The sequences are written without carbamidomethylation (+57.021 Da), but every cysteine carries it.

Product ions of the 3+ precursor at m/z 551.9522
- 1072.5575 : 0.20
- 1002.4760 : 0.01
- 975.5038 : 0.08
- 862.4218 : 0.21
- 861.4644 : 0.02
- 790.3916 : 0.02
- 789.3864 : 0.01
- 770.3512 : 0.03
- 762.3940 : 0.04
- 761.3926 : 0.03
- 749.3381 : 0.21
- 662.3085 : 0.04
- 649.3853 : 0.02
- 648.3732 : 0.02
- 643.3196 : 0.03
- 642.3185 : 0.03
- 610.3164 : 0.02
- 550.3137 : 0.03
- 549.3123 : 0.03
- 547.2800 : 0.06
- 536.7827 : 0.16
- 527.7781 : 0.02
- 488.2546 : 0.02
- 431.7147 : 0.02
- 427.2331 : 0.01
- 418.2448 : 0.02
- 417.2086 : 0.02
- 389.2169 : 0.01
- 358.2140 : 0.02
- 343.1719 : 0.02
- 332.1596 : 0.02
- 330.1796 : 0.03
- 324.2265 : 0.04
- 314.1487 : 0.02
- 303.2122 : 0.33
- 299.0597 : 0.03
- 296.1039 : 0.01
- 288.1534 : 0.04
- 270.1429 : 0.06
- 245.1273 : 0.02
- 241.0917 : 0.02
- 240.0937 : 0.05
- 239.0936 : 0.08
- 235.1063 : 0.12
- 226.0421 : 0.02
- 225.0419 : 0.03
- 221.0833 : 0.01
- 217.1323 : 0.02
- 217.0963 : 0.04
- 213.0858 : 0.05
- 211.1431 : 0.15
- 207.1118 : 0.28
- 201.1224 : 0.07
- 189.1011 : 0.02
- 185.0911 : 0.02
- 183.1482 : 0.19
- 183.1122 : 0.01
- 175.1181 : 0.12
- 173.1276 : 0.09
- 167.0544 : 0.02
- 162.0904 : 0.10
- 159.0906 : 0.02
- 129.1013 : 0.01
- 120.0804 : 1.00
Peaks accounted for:
F immonium 120.0804
y2 303.2122
a2 207.1118
y7 862.4218
y6 749.3381
y9 1072.5575
int. PL-CO 183.1482
y9++ 536.7827
int. PL 211.1431
y1 175.1181
b2 235.1063
int. SL-CO 173.1276
y8 975.5038
int. SL 201.1224
y4 547.2800
int. SLS-H2O 270.1429
int. SLS 288.1534
y5 662.3085
b2-H2O 217.0963
int. PLL 324.2265
b3-H2O 330.1796
y10++ 610.3164
int. FP 245.1273
y7++ 431.7147
b4-H2O 417.2086
y8++ 488.2546
int. SFP 332.1596
y9-H2O++ 527.7781
int. SFP-H2O 314.1487
int. FP-CO 217.1323
int. SL-H2O 183.1122
Top candidate: FSLSFPLLSDEDKR
Posterior probability: 0.99
Mods: none
Chemical formula: C75H116N18O24
Calculated monoisotopic mass: 1652.8410 Da
Mass error: -3.8 ppm
Cleavages seen: 10 of 13
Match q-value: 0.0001
Protein match: thioredoxin-dependent peroxiredoxin (bcp, A0A0K2GAH9)
Location: 86-99
Organism: Nitrospira moscoviensis
Precursor neutral mass: 1652.835 Da

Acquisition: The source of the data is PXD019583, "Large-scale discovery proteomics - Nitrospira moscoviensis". Sample origin: Nitrospira moscoviensis. Proteins were subjected to digestion with trypsin. Instrument for these spectra: Q Exactive.